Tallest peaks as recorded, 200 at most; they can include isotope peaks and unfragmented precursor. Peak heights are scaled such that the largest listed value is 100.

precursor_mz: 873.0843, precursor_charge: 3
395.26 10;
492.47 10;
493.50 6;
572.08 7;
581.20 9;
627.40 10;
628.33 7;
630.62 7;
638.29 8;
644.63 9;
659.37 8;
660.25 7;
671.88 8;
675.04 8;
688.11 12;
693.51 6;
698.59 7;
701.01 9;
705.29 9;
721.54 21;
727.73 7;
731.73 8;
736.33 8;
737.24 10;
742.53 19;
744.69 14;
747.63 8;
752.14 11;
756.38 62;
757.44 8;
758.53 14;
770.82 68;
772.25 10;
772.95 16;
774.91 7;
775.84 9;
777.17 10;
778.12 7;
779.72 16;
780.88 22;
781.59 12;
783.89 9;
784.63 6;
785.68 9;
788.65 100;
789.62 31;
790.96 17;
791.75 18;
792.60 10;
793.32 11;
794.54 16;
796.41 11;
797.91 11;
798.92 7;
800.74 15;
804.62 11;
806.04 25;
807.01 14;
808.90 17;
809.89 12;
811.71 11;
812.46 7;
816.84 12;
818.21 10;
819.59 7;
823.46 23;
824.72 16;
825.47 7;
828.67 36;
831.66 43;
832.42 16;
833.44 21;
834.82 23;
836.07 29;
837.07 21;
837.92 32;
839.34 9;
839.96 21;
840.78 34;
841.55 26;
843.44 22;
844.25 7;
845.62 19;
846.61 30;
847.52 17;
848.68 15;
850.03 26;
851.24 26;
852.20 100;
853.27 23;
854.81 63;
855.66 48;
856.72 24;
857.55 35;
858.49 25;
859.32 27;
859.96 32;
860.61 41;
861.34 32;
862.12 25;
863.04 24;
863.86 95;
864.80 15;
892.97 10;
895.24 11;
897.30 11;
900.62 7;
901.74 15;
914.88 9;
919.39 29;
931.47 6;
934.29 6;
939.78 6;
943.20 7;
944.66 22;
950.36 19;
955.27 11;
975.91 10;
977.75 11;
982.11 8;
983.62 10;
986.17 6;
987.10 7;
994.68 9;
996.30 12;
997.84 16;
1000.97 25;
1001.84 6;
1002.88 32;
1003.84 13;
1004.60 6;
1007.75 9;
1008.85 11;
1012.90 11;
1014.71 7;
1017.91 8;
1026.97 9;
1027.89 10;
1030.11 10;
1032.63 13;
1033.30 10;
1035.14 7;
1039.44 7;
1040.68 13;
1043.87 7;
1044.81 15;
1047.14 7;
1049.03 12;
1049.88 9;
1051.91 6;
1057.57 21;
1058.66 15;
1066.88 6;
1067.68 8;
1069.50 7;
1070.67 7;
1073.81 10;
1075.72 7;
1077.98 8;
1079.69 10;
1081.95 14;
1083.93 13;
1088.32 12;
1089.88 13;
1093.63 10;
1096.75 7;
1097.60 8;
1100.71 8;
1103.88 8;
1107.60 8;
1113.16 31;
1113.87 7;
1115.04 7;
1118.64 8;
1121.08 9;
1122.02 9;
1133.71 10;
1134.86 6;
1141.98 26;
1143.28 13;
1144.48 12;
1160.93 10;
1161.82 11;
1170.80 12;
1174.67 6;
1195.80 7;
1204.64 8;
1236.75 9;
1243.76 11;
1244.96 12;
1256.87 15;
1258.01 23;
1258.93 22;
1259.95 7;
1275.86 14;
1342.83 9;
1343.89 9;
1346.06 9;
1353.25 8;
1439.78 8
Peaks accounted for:
395.26 → y3
671.88 → b11^2
688.11 → y13^2
772.95 → b13^2
780.88 → y15^2
788.65 → y7
789.62 → y7 isotope
837.92 → y16^2
1002.88 → y9
1003.84 → y9 isotope
1039.44 → b8-18
Sequence: DMM[Oxidation]HSYYIGEVDSATLPAKPTFK
Probability: 55%
Other possibilities: DM[Oxidation]MHSYYIGEVDSATLPAKPTFK (40%)
The fragments leave the site open.

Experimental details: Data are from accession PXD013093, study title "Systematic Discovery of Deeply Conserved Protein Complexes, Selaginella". The sample was prepared from Selaginella moellendorffii. Recorded for this sample: run type: fraction series; material: green tissue; extract: native protein extract, size exclusion chromatography; fraction: SEC fraction 05. Digestion was done with trypsin. Spectra from Orbitrap Fusion Lumos. Fragment masses are of low resolution, good to about 0.5 m/z.